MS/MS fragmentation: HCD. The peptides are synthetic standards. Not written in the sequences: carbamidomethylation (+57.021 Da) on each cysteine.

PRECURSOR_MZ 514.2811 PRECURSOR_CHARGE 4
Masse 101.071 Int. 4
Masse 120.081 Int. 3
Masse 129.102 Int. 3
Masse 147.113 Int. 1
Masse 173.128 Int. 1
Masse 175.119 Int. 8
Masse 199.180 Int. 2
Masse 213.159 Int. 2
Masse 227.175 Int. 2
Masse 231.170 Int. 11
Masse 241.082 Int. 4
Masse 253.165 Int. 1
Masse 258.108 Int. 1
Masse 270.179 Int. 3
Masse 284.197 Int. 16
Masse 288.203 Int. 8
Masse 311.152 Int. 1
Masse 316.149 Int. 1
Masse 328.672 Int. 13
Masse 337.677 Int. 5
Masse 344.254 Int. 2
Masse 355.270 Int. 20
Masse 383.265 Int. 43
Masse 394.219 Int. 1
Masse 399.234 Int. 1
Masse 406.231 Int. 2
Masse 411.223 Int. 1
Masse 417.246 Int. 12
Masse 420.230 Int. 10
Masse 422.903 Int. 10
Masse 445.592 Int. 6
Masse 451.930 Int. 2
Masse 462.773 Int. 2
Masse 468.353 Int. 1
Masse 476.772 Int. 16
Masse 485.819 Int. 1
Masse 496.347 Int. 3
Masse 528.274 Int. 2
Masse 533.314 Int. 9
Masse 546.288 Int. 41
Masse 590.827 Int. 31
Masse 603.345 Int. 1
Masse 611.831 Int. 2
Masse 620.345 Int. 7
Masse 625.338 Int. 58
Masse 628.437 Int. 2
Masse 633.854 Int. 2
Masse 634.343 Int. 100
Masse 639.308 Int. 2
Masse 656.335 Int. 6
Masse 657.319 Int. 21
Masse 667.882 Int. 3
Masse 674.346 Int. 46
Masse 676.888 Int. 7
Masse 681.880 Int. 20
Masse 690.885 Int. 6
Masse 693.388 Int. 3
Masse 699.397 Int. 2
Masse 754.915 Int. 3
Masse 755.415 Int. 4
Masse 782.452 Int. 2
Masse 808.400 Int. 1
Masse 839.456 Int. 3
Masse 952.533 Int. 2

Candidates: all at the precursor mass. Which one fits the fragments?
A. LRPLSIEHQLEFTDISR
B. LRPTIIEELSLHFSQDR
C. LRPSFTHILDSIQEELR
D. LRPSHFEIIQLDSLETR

C
Matches among the b and y ions: 1 for A, 4 for B, 16 for C and 3 for D.

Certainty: firm, 99%
Ions assigned:
101.07: Q immonium
120.08: F immonium
175.12: y1+
199.18: int(IL-CO)
227.18: int(IL)
253.17: b2-NH3+
258.11: int(QE)
288.20: y2+
316.15: int(LDS)
328.67: y5-H2O++
337.68: y5++
394.22: y6++
399.23: y3-H2O+
411.22: b7-H2O++
417.25: y3+
420.23: b7++
476.77: b8++
528.27: y4-H2O+
533.31: b9++
546.29: y4+
590.83: b10++
625.34: b11-H2O++
634.34: b11++
656.34: y5-H2O+
657.32: y5-NH3+
674.35: y5+
681.88: b12-H2O++
690.89: b12++
754.92: b13++
755.42: b13++ isotope
839.46: b7+
952.53: b8+